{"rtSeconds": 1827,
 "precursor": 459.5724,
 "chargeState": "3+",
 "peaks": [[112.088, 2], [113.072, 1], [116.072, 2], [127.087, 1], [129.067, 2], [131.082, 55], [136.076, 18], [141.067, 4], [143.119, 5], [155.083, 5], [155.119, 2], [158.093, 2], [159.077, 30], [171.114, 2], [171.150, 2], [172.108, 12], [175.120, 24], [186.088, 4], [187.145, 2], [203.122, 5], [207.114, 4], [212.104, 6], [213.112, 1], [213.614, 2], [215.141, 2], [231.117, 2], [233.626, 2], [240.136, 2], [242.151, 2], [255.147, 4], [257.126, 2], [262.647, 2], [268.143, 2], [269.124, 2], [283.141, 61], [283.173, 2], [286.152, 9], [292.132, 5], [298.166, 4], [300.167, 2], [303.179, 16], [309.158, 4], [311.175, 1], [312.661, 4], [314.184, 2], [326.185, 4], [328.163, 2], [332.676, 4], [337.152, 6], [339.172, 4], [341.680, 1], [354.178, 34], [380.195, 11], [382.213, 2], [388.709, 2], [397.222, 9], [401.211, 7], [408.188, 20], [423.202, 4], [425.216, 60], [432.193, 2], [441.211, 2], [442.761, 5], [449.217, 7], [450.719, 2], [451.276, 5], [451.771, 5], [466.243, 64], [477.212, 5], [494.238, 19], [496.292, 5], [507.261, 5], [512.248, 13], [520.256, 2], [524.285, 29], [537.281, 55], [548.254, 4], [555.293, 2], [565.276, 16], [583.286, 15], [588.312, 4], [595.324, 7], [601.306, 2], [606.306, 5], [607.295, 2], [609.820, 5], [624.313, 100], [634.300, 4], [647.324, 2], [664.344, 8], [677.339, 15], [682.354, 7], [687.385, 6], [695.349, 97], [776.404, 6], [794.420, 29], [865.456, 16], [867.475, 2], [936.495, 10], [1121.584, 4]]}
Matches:
* SAPGQAAVASAYQR (confidence 0.99)
PTMs: none
Calculated mass: 1375.6844 Da
Precursor error: +7.9 ppm
Intensity explained: 82%
Bonds covered: 11 of 13
Species: Homo sapiens
Precursor neutral mass: 1375.695 Da
Identified fragments:
imm. R-NH3: 112.09
int PG-CO: 127.09
a2: 131.08
imm. Y: 136.08
b2-H2O: 141.07
int AV-CO: 143.12
int PG: 155.08
y1-NH3: 158.09
b2: 159.08
int AV: 171.11
y1: 175.12
int GQ: 186.09
y3++: 233.63
int AAV: 242.15
int GQA: 257.13
int PGQ: 283.14
y2-NH3: 286.15
int YQ: 292.13
y2: 303.18
y5++: 312.66
int GQAA: 328.16
y6-H2O++: 339.17
int APGQ: 354.18
y7-H2O++: 388.71
b5-H2O: 423.20
int PGQAA: 425.22
b5: 441.21
y3-NH3: 449.22
y3: 466.24
b6-H2O: 494.24
b6: 512.25
y4-NH3: 520.26
int PGQAAV: 524.29
y4: 537.28
a7: 555.29
b7-H2O: 565.28
b7: 583.29
y12-NH3++: 601.31
y5-H2O: 606.31
y12++: 609.82
y5: 624.31
b8-H2O: 664.34
y6-H2O: 677.34
b8: 682.35
y6: 695.35
y7-H2O: 776.40
y7: 794.42
y8: 865.46
y9: 936.50
y11: 1121.58

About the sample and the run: Organism: Homo sapiens. Method used for fragmentation: HCD.